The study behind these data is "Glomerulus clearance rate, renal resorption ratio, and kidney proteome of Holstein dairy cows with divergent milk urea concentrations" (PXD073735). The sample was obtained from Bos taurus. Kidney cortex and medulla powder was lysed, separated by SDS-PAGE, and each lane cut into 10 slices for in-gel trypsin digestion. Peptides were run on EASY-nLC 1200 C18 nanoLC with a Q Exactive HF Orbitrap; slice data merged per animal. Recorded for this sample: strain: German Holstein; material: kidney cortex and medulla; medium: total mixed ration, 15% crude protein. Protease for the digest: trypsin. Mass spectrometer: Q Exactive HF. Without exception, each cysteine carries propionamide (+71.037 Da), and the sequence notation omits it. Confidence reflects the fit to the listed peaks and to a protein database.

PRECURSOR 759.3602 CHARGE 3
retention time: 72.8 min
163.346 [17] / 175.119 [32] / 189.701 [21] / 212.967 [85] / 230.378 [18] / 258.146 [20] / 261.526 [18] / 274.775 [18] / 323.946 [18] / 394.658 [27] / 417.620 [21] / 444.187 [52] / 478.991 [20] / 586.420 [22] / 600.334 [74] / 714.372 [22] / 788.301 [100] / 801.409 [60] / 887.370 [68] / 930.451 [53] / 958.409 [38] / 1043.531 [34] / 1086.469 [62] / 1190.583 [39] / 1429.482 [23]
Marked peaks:
  600.334 y5+
  714.372 y6+
  801.409 y7+
  930.451 y8+
  1043.531 y9+
  1190.583 y10+
  788.301 b7+
  394.658 b7++
  887.370 b8+
  444.187 b8++
  958.409 b9+
  1086.469 b10+
  258.146 y2-H2O+
Potential peptides: {"HFEN(+0.98)GMAVAQFLESNPQVEK": "75%"}
Neutral mass: 2275.059 Da